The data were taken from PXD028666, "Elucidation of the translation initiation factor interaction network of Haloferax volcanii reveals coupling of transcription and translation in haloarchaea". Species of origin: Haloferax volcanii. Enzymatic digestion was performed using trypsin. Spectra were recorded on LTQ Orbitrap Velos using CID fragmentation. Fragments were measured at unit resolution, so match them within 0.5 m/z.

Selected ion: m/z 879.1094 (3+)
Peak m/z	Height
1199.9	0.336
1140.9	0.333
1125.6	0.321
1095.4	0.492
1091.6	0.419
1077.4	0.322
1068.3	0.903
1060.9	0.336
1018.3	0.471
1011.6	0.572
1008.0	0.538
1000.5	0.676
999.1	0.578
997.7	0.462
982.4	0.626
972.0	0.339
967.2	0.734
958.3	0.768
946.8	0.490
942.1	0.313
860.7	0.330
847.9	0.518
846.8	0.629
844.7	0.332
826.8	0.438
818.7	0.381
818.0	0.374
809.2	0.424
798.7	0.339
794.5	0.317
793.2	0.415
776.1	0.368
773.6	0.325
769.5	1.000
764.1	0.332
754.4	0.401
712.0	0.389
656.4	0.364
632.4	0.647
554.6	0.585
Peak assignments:
632.4,y6
769.5,y7 +H
997.7,y9 +EV
1125.6,y10 +Q
656.4,y12^2 +AD
999.1,y18^2
754.4,b7
Call: VAALFHDISKLEADQEVHAEEGAR
Reliability: 90%
Not ruled out: none
Mods: none | Elemental formula: C114H179N33O39 | Bonds covered: 7 of 23 | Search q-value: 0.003 | Species: Haloferax volcanii